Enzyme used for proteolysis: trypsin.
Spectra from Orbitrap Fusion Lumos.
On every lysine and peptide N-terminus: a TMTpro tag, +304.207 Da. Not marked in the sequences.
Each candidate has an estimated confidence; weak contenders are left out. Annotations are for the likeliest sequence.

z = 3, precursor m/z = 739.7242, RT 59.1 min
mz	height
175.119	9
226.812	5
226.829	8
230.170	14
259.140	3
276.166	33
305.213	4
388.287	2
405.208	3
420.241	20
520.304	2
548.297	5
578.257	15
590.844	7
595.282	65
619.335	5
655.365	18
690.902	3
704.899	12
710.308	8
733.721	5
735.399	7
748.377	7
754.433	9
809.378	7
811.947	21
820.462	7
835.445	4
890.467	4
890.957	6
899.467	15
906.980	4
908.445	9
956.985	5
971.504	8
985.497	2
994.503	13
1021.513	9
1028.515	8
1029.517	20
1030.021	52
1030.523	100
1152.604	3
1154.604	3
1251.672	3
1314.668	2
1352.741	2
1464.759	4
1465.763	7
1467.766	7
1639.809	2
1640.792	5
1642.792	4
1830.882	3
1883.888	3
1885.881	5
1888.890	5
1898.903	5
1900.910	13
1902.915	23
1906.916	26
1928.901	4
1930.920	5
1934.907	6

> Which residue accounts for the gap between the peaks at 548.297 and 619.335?
Observed 71.038, residue mass 71.037, matched to alanine (A).

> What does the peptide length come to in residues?
Residues: 13.

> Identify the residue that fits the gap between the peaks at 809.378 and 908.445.
gap=99.067; residue=valine (V); residue mass=99.068

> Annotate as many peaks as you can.
y1 +R 175.12 | y2 +T 276.17 | y3 +E 405.21 | y4 +W[+3.9949] 595.28 | y5 +D 710.31 | y6 +V 809.38 | y7 +V 908.45 | y9++ +KE 735.40 | y11++ +AE 835.45 | y12++ +Q 899.47 | b1 +D 420.24 | b2 +Q 548.30 | b3 +A 619.34 | b4 +E 748.38 | b5++ +K 590.84 | b6++ +E 655.37 | b7++ +V 704.90 | b8++ +V 754.43 | b9++ +D 811.95 | b10++ +W[+3.9949] 906.98 | b11++ +E 971.50 | y2-NH3 259.14 | y4-NH3 578.26 | y12-H2O++ 890.47 | y12-NH3++ 890.96 | a2 520.30 | prec-H2O+++ 733.72 | intact tag 305.21

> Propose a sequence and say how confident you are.
DQAEKEVVDW[+3.9949]ETR (0.90)

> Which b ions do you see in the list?
b1, b2, b3, b4, b5, b6, b7, b8, b9, b10 and b11.